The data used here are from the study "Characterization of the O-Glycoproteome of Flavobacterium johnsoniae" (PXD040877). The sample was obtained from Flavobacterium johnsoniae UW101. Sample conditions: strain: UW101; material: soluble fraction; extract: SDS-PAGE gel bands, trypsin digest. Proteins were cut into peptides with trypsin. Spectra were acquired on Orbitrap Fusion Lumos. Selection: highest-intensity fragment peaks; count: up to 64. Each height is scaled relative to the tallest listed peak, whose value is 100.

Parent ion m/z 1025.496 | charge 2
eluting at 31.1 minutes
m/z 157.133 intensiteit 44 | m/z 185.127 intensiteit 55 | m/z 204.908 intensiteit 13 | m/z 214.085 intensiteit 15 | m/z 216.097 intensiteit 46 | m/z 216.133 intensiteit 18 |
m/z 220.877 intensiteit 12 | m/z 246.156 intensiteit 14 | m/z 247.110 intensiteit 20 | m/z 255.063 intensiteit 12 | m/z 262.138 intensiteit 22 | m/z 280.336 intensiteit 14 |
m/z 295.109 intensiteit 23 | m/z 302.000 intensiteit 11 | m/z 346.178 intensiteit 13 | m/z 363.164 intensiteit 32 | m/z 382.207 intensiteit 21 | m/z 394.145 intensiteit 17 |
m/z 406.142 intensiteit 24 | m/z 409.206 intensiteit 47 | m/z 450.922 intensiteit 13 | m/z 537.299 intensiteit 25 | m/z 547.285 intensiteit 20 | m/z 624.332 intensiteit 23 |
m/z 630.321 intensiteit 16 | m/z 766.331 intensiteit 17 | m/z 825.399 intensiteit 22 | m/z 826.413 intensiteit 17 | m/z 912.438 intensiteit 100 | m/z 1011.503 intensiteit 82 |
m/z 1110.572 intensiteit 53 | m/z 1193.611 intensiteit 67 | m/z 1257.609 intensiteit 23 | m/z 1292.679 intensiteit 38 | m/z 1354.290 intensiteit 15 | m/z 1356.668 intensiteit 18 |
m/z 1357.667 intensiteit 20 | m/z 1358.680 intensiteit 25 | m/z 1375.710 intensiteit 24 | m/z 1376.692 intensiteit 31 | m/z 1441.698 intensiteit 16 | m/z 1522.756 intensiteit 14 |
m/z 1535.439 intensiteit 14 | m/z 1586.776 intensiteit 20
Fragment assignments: 912.438 [y8] | 1011.503 [y9] | 1193.611 [y11-64] | 185.127 [b2] | 1110.572 [y10] | 409.206 [y3] | 216.097 [int SQ] | 157.133 [a2] | 1292.679 [y12-64] | 363.164 [int SQF] | 537.299 [y4] | 1358.680 [y12 iso2] | 1257.609 [y11] | 295.109 [int FM[+15.9949]] | 624.332 [y5] | 825.399 [y7] | 262.138 [y2] | 382.207 [b4-18] | 247.110 [int M[+15.9949]V] | 1586.776 [y14-64] | 1357.667 [y12 iso1] | 547.285 [b5] | 216.133 [int SK] | 1356.668 [y12] | 394.145 [int M[+15.9949]VM[+15.9949]] | 630.321 [b6-64] | 346.178 [int VM[+15.9949]V]
ID: ALSQFM[+15.9949]VM[+15.9949]VVSSNSKFDK, 99%
Elemental formula: C89H144N22O29S2
Explained intensity: 77%
Bonds covered: 12 of 17
Source protein: Cytochrome-c peroxidase (Fjoh_5007, A5F9V9)
Protein positions: 179-196
Organism: Flavobacterium johnsoniae
Measured neutral mass: 2048.977 Da